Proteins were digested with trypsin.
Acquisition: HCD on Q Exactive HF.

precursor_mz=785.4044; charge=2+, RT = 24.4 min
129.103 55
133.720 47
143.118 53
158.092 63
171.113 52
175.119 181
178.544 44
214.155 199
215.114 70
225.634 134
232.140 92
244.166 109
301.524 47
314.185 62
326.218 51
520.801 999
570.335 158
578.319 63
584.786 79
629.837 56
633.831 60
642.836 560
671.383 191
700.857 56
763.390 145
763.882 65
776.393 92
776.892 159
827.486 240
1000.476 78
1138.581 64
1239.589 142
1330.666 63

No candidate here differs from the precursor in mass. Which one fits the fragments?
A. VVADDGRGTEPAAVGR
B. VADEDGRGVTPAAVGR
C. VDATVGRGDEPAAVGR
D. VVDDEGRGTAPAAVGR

Select B (VADEDGRGVTPAAVGR). Count the b and y ions that match: 6 for A, 11 for B, 7 for C and 6 for D.

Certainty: almost certain, 99%
Ions assigned: 143.118 -> a2, 158.092 -> y1-NH3, 171.113 -> b2, 175.119 -> y1, 215.114 -> y2-NH3, 232.140 -> y2, 314.185 -> y3-NH3, 520.801 -> y11^2+, 570.335 -> y6, 578.319 -> y12^2+, 584.786 -> b12^2+, 633.831 -> y13-H2O^2+, 642.836 -> y13^2+, 671.383 -> y7, 776.393 -> p-H2O^2+, 776.892 -> p-NH3^2+, 1000.476 -> b10, 1239.589 -> b13